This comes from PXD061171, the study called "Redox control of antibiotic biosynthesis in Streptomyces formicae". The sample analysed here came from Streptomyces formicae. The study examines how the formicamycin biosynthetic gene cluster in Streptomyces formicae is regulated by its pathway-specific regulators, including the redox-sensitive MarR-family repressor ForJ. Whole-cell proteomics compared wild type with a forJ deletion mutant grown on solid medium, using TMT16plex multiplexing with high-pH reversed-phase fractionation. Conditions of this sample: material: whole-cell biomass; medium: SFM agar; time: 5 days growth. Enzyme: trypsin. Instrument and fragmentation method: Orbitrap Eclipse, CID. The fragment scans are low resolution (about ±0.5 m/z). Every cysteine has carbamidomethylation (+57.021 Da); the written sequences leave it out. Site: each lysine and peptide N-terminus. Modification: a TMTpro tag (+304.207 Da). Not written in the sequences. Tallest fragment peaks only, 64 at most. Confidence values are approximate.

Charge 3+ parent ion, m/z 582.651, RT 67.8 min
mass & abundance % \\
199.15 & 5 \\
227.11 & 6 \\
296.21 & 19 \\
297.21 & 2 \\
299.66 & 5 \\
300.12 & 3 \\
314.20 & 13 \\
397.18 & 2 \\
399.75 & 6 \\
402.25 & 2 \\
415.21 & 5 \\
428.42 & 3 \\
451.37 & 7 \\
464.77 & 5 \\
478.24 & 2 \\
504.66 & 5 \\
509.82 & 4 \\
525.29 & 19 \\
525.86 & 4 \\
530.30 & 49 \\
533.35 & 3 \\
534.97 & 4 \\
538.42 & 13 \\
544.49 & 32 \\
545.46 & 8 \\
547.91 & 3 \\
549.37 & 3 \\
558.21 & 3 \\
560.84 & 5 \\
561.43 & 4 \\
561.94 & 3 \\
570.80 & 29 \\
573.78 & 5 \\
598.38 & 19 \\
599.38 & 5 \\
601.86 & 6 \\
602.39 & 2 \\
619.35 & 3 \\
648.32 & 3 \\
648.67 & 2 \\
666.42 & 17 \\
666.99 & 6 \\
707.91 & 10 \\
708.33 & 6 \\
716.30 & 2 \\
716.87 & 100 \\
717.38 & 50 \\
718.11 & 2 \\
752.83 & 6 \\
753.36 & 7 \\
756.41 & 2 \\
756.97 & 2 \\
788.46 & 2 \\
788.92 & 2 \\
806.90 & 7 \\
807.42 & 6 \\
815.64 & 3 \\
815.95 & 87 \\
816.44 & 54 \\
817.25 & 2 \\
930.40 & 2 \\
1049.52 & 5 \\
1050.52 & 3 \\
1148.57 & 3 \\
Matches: {"TVHGVGYALETPTP": 0.99}
Modified residues: only the fixed ones | Molecular formula: C73[13C]7H125N17[15N]2O24 | Matched intensity: 44% | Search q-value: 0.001 | Source protein: Putative two-component system response regulator (KY5_5415c, A0A291QG50) | Protein positions: 233-246 | Protein's organism: Streptomyces formicae | Neutral mass: 1744.931 Da
Assigned peaks: y2-18 = 199.15, y3-18 = 296.21, y3 = 314.20, b5^2 = 399.75, y4 = 415.21, b6^2 = 428.42, b7^2 = 509.82, y5 = 544.49, b9^2 = 601.86, b10^2 = 666.42, b11-18^2 = 707.91, b11^2 = 716.87, b13^2 = 815.95